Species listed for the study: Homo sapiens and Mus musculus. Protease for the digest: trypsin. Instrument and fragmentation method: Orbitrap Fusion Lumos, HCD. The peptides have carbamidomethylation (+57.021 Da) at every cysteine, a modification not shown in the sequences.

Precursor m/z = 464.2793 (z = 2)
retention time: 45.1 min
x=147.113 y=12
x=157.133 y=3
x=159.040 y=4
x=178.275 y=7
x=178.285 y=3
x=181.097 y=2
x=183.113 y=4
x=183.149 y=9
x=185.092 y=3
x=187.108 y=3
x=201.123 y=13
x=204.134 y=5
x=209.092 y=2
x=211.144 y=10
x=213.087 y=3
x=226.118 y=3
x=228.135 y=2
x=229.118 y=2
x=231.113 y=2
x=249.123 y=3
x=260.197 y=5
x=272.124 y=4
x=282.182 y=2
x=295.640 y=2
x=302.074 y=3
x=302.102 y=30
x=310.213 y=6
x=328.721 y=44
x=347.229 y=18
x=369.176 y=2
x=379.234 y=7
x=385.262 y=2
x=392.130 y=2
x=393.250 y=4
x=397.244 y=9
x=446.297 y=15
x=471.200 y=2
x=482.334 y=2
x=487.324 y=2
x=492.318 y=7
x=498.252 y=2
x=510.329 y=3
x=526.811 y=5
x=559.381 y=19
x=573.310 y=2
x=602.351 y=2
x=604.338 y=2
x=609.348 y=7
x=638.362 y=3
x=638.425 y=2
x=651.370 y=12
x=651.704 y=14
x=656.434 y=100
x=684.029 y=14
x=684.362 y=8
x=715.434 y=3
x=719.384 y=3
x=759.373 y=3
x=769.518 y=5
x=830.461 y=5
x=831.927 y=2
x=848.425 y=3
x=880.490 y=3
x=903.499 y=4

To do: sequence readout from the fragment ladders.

The precursor has m/z 464.2793 and charge 2+, which gives a neutral mass of 926.544 Da.

y series (read from the C-terminus; start 19.018, water plus a proton):
y1 147.113: +128.095 = K
y2 260.197: +113.084 = L/I
y3 347.229: +87.032 = S
y4 446.297: +99.068 = V
y5 559.381: +113.084 = L/I
y6 656.434: +97.053 = P
y7 769.518: +113.084 = L/I
Subtracting the last y ion from MH+: 158.03 = D with the terminal +43.01

b series from the N-terminal end, starting value H+ (1.007):
b1 159.040: +158.033 = D with the terminal +43.01
b2 272.124: +113.084 = L/I
b3 369.176: +97.052 = P

For the matched peptide, [Carbamyl]-DLPLVSIK, the calculated mass is 926.544 Da. The steps do not tell L from I, so the letters chosen there are not shown by the ladders.

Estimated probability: 0.90
Explained peaks:
ion	m/z
y1	147.113
y2	260.197
y3	347.229
y4	446.297
y5	559.381
y6	656.434
y6²⁺	328.721
y7	769.518
y7²⁺	385.262
b1	159.040
b2	272.124
b3	369.176
y6-H2O	638.425
int(SI-H2O)	183.113
int(LP-CO)	183.149
int(VS)	187.108
int(SI)	201.123
int(LP)	211.144
int(PLV)	310.213
int(PLVS)	397.244
int(PLVSI)	510.329